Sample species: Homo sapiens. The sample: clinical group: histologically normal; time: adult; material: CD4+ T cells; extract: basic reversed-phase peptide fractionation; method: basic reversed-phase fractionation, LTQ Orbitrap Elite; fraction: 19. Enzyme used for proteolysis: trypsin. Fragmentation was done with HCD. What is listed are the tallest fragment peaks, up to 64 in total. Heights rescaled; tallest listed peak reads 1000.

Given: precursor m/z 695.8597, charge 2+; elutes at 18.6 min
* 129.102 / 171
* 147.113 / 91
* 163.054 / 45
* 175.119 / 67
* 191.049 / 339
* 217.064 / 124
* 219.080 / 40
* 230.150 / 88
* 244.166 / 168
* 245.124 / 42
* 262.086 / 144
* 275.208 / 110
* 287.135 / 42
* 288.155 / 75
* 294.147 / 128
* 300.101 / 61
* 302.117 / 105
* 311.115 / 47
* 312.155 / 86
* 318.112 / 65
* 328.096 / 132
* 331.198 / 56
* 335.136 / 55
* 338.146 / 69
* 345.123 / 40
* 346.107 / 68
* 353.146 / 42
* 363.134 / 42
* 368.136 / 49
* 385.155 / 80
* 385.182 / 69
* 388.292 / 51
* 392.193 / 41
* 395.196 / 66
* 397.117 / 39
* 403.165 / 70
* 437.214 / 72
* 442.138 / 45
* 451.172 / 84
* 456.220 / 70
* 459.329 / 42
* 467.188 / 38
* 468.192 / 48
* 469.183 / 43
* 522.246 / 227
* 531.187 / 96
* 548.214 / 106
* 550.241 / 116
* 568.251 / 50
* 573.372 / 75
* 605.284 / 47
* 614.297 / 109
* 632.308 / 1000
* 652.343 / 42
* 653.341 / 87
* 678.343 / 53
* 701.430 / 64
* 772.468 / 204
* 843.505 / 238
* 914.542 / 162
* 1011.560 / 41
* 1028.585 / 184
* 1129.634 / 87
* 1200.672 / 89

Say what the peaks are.
147.113 → y1 +K
275.208 → y2 +K
388.292 → y3 +I
459.329 → y4 +A
573.372 → y5 +N
701.430 → y6 +Q
772.468 → y7 +A
843.505 → y8 +A
914.542 → y9 +A
1028.585 → y10 +N
1129.634 → y11 +T
1200.672 → y12 +A
191.049 → b1 +(+43.01)-M(+15.99)
262.086 → b2 +A
363.134 → b3 +T
548.214 → b5 +NA
129.102 → y1-H2O
1011.560 → y10-NH3
345.123 → b3-H2O
531.187 → b5-NH3
614.297 → b12-NH3 2+
163.054 → a1
335.136 → a3
287.135 → int(ATN)
385.182 → int(AAQN)

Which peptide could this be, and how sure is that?
(+43.01)-M(+15.99)ATNAAAQNAIKK, high, 99%

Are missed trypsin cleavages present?
1, after K12.